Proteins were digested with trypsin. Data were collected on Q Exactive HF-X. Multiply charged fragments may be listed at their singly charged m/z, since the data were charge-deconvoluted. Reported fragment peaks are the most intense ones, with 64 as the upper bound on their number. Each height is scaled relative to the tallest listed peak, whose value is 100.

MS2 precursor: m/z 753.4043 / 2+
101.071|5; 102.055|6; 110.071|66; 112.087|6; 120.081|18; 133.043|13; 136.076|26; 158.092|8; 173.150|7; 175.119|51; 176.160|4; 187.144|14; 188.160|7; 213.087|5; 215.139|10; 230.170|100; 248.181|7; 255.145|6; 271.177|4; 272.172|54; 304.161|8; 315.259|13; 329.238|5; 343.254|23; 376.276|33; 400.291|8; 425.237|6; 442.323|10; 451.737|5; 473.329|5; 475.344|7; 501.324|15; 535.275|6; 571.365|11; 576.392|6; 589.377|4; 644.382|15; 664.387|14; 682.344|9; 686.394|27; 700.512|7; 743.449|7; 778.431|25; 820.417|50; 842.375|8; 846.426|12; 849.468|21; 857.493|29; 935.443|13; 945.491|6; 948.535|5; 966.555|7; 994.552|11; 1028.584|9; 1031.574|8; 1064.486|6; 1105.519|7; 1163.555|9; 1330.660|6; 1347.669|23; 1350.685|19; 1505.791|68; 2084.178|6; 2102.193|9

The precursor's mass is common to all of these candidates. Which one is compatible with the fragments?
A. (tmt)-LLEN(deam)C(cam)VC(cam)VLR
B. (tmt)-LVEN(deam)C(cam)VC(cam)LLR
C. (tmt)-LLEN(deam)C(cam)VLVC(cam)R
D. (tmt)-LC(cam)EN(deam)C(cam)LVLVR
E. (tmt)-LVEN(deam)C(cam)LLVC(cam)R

The peptide is (tmt)-LVEN(deam)C(cam)VC(cam)LLR (B). Matching b and y ions: 3 for A, 12 for B, 3 for C, 3 for D and 10 for E.

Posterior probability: 99%
Fragment matches: imm. E 102.055, imm. R-NH3 112.087, imm. C(cam) 133.043, y1-NH3 158.092, y1 175.119, intact tag 230.170, y2-NH3 271.177, a1 315.259, b1 343.254, b2 442.323, b3 571.365, b4 686.394, y6 820.417, b5 846.426, y7 935.443, b6 945.491, y8 1064.486, b7 1105.519, y9 1163.555